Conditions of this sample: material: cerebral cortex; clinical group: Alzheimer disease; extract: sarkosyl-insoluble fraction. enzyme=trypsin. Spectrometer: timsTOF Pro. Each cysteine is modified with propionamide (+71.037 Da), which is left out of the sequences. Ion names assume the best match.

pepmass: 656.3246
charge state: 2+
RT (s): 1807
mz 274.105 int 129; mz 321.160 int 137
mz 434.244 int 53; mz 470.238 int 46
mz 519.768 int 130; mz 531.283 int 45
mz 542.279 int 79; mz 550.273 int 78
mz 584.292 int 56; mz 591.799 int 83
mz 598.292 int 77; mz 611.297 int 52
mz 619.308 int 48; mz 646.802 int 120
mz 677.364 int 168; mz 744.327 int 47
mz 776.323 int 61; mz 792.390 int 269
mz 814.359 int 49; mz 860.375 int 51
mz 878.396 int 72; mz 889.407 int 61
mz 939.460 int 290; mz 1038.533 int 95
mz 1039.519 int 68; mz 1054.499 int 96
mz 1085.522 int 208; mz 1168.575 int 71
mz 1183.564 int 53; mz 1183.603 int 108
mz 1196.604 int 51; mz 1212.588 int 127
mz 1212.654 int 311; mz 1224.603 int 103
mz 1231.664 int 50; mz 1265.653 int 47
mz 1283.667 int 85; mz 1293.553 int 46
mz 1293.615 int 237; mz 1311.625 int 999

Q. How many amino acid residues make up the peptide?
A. 11 residues.

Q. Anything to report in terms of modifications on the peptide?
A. No, none.

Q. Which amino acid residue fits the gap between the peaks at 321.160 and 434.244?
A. A residue mass of 113.084, that of leucine or isoleucine (L/I), matches the observed gap of 113.084.

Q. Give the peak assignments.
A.
  321.160 y2 +CK
  434.244 y3 +L
  677.364 y5 +KD
  792.390 y6 +D
  939.460 y7 +F
  470.238 y7(2+)
  1038.533 y8 +V
  519.768 y8(2+)
  584.292 y9(2+) +E
  1224.603 y10 +G
  274.105 b3 +SGE
  878.396 b8
  860.375 b8-18
  1311.625 p

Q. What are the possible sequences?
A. SGEVFDKDLCK
Confidence: 99%